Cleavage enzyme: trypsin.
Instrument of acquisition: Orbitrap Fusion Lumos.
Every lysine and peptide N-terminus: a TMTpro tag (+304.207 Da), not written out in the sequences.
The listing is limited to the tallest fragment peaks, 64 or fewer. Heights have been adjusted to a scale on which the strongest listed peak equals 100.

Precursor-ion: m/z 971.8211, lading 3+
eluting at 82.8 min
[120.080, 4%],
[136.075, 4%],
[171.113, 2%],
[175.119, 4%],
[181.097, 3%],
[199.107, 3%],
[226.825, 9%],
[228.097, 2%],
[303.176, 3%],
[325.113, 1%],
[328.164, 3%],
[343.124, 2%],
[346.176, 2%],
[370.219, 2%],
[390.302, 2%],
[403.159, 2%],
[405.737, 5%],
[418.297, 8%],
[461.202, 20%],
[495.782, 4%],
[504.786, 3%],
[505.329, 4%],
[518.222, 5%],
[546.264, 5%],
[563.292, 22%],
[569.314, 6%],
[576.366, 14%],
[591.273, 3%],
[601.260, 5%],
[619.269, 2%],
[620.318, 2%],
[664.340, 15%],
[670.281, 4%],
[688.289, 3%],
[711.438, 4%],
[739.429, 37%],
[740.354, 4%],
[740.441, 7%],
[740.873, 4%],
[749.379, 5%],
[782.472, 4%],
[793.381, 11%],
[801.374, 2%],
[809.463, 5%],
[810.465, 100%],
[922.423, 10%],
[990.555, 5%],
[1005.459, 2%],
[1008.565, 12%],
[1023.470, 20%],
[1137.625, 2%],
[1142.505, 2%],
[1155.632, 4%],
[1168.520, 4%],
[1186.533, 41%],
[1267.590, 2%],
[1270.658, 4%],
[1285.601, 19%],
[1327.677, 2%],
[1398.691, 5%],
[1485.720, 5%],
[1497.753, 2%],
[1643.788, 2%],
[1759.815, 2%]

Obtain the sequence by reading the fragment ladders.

The precursor ion at m/z 971.8211 carries charge 3+, so its neutral mass is 2912.441 Da.

y fragments, read from the C-terminus, starting with one water and one proton (19.018):
y1 175.119: +156.101 = R
y 303.176: +128.057 = a gap, perhaps Q, or A + G
y 563.292: +260.116 = a gap, perhaps L/I + M(+15.99), or P + Y
y 664.340: +101.048 = T
y 793.381: +129.041 = E
y 922.423: +129.042 = E
y 1023.470: +101.047 = T
y 1186.533: +163.063 = Y
y 1285.601: +99.068 = V
y 1398.691: +113.090 = L/I
y 1485.720: +87.029 = S
y 1643.788: +158.068 = a gap, perhaps A + S, or G + T
Beyond the last y ion, up to the whole peptide (MH+): 1269.66 = residues left unassigned

The b series goes from the N-terminus, and its starting value is a proton (1.007):
b1 418.297: +417.290 = L/I with the terminal +304.21
b2 505.329: +87.032 = S
b3 576.366: +71.037 = A
b4 739.429: +163.063 = Y
b5 810.465: +71.036 = A
b7 1008.565: +198.100 = a gap, perhaps P + T
b8 1155.632: +147.067 = F
b9 1270.658: +115.026 = D
b10 1327.677: +57.019 = G

Given the precursor mass, the b ion at 1327.677 and the y ion at 1485.720 break bonds that are 101.06 apart: T

Reading, N- to C-terminus: LSAYA[198.100]FDGTSLVYTEET[260.116][128.057]R (unresolved stretches are given as masses). Mass does not tell L from I, so L stands for either.

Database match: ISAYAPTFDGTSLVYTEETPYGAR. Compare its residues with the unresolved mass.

198.100: PT, 198.100 by calculation
260.116: PY, 260.116 by calculation
128.057: GA, 128.059 by calculation
Calculated mass 2912.440 Da; observed 2912.441 Da.

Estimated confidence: high
Peak assignments: 120.080 [immonium F]; 136.075 [immonium Y]; 171.113 [int(PT-CO)]; 175.119 [y1]; 181.097 [int(PT-H2O)]; 199.107 [int(PT)]; 303.176 [y3]; 328.164 [int(PTF-H2O)]; 346.176 [int(PTF)]; 390.302 [a1]; 418.297 [b1]; 461.202 [int(PTFD)]; 505.329 [b2]; 518.222 [int(PTFDG)]; 546.264 [y5-NH3]; 563.292 [y5]; 576.366 [b3]; 619.269 [int(PTFDGT)]; 664.340 [y6]; 711.438 [a4]; 739.429 [b4]; 782.472 [a5]; 793.381 [y7]; 810.465 [b5]; 922.423 [y8]; 990.555 [b7-H2O]; 1005.459 [y9-H2O]; 1008.565 [b7]; 1023.470 [y9]; 1137.625 [b8-H2O]; 1155.632 [b8]; 1168.520 [y10-H2O]; 1186.533 [y10]; 1267.590 [y11-H2O]; 1270.658 [b9]; 1285.601 [y11]; 1327.677 [b10]; 1398.691 [y12]; 1485.720 [y13]; 1497.753 [b12-H2O]; 1643.788 [y15]